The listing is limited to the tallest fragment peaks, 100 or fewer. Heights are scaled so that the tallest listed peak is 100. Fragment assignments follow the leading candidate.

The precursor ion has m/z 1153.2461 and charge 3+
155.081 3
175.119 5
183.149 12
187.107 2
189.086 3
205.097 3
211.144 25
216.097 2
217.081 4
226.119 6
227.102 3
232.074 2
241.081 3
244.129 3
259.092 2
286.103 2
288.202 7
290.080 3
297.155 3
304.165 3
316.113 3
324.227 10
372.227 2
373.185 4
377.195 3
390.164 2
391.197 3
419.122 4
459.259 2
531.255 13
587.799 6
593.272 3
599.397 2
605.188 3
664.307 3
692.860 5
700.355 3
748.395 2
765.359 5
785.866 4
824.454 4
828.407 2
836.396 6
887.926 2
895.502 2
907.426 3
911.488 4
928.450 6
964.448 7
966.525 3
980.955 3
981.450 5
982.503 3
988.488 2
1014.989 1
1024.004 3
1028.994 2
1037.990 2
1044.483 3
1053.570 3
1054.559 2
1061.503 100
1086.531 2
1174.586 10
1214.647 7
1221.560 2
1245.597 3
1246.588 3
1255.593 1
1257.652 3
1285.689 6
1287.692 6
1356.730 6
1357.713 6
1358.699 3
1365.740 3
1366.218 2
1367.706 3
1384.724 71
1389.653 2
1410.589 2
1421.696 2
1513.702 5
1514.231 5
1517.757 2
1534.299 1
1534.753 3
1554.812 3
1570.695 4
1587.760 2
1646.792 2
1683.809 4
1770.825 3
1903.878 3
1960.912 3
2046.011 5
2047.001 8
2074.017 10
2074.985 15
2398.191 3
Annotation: y1 +R = 175.119; y3 +AM = 377.195; y5 +SE = 593.272; y6 +A = 664.307; y7 +T = 765.359; y8 +A = 836.396; y9 +A = 907.426; y10 +G = 964.448; y11 +P = 1061.503; y11++ = 531.255; y12 +L = 1174.586; y12++ = 587.799; y14 +PL = 1384.724; y14++ = 692.860; y16 +GL = 1554.812; y27++ = 1421.696; b2 +FG = 205.097; b3 +V = 304.165; b4 +S = 391.197; b10 = 988.488; b12 +LL = 1214.647; b13 +A = 1285.689; b14 +A = 1356.730; b17++ +C(cam)EE = 887.926; b18 +E = 1903.878; b19 +G = 1960.912; b19++ = 980.955; b20 +L = 2074.017; y11-NH3 = 1044.483; y14-NH3 = 1367.706; y33-H2O++ = 1646.792; b4-H2O = 373.185; b20-NH3++ = 1028.994; internal PG = 155.081; internal LP-CO = 183.149; internal VS = 187.107; internal TD-CO = 189.086; internal LP = 211.144; internal TD = 217.081; internal PGA = 226.119; internal AC(cam) = 232.074; internal EE-H2O = 241.081; internal GVS = 244.129; internal EE = 259.092; internal C(cam)E = 290.080; internal PGAA = 297.155; internal EEG = 316.113; internal LPL = 324.227; internal C(cam)EE = 419.122; b19++ iso1 = 981.450
Best match: FGVSPGATDRLLAAC(cam)EEEGLPLLPGAATASEAMR (confident, 99%)
Formula: C148H241N41O50S2 | Calculated mass: 3456.7017 Da | Error: +4.3 ppm | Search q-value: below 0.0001 | Organism: Ruegeria pomeroyi | Observed mass: 3456.716 Da | Order not shown by the fragments: F1-G2, P5-A7, T8-R10, C15-E17, P21-L22, S30-E31, A32-M33

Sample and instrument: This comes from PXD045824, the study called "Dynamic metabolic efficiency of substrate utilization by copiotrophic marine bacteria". The study's record names Alteromonas macleodii and Ruegeria pomeroyi DSS-3. Sample details: strain: DSS-3; material: cells; medium: glucose + acetate. Digestion: trypsin. Data acquired on Orbitrap Fusion.